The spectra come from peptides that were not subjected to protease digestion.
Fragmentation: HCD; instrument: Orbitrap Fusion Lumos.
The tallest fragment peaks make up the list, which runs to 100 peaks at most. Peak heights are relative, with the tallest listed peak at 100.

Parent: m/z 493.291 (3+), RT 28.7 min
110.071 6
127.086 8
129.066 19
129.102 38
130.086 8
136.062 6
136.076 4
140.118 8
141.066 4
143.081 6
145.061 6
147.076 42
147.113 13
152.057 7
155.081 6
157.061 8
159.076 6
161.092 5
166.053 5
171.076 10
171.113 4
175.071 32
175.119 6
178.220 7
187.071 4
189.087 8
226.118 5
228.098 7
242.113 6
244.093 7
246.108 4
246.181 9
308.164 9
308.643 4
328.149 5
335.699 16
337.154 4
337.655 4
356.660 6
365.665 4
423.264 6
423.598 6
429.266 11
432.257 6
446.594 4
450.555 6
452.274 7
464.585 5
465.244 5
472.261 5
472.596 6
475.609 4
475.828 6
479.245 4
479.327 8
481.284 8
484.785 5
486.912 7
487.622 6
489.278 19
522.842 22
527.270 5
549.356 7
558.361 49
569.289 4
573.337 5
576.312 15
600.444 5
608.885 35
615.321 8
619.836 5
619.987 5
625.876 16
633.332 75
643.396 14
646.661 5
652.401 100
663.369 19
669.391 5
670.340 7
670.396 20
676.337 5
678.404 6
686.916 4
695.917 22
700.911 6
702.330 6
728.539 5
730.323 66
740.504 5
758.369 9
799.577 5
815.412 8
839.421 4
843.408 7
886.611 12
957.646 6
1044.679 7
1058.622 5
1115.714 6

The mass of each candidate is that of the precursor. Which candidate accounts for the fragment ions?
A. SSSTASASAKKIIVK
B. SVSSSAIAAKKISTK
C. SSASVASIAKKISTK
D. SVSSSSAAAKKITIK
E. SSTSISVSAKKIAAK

The peptide is SSSTASASAKKIIVK (A). b and y ions matched in the spectrum: 16 for A, 2 for B, 5 for C, 2 for D and 6 for E.

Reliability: very high
Peak assignments: {"y1-H2O": 129.102, "y1-NH3": 130.086, "a2": 147.076, "y1": 147.113, "b2-H2O": 157.061, "b2": 175.071, "internal SAS-H2O": 228.098, "b3-H2O": 244.093, "internal SAS": 246.108, "y2": 246.181, "y9(2+)": 479.327, "y10(2+)": 522.842, "y11-H2O(2+)": 549.356, "y11(2+)": 558.361, "y5": 600.444, "y12(2+)": 608.885, "y13-H2O(2+)": 643.396, "y13(2+)": 652.401, "y14-H2O(2+)": 686.916, "y14(2+)": 695.917, "y6": 728.539, "y7": 799.577, "y8": 886.611, "y9": 957.646, "y10": 1044.679, "y11": 1115.714}